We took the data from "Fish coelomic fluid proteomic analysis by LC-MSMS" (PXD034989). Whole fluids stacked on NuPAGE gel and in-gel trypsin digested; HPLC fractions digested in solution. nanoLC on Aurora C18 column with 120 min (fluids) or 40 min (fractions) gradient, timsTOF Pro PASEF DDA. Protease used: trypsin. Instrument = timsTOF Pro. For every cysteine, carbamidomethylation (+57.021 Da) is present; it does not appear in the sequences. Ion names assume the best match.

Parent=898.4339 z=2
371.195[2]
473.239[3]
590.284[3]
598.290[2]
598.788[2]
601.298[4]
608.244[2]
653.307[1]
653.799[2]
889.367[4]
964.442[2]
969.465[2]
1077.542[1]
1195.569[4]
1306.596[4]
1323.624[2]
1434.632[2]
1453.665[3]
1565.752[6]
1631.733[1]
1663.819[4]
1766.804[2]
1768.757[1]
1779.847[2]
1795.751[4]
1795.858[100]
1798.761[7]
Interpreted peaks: 473.239 b4; 590.284 y6; 598.290 y11²⁺; 598.788 y11²⁺ iso1; 601.298 b5; 653.307 y12-H2O²⁺; 653.799 y12-NH3²⁺; 964.442 b8; 969.465 y9; 1077.542 b9; 1195.569 y11; 1306.596 y12-NH3; 1323.624 y12; 1434.632 y13-H2O; 1565.752 y14; 1795.858 p
Peptide candidates:
* MVLEQPEHLETAADGR (confidence 0.90)
Modified residues: none
Monoisotopic mass: 1794.8570 Da
Error: -2.1 ppm
Share of listed intensity explained: 81%
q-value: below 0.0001
Neutral mass: 1794.853 Da